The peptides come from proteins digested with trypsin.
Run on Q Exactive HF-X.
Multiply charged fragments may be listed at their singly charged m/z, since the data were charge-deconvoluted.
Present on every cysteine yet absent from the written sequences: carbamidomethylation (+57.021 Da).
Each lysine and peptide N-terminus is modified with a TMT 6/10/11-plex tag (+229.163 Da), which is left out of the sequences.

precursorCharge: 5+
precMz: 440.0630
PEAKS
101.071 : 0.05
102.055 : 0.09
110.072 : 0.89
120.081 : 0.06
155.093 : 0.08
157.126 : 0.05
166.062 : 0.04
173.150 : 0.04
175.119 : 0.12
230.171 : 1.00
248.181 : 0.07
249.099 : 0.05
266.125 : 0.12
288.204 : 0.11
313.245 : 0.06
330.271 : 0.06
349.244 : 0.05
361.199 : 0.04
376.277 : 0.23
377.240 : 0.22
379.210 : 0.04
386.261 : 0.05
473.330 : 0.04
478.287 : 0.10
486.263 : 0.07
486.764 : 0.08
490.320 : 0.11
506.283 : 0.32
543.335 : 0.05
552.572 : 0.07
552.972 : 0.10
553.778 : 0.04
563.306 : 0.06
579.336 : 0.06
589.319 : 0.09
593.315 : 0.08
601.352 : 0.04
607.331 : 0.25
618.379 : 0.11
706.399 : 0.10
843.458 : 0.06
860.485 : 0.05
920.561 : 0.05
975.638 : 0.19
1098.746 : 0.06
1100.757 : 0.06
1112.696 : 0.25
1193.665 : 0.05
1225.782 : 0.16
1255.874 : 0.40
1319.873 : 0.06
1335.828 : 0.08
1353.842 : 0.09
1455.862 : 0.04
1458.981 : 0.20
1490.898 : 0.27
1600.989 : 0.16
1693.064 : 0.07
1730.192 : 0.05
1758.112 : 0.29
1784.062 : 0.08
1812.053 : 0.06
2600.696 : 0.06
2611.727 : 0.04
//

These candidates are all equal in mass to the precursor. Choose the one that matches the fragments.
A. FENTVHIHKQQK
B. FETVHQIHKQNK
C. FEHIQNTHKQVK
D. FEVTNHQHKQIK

Choice B (FETVHQIHKQNK). b and y ions with a match: 3 for A, 14 for B, 3 for C and 5 for D.

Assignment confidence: high, 99%
Peak annotations:
imm(Q)	101.071
imm(E)	102.055
imm(H)	110.072
imm(F)	120.081
cleaved tag	230.171
HQ internal	266.125
a1	349.244
y1	376.277
b1	377.240
HQI internal	379.210
a2	478.287
b6^2+	486.263
b6^2+ isotope	486.764
y2	490.320
b2	506.283
a3	579.336
b3-H2O	589.319
y3-NH3	601.352
b3	607.331
y3	618.379
b4	706.399
b5	843.458
y4	975.638
y5	1112.696
y6	1225.782
y7	1353.842
y8	1490.898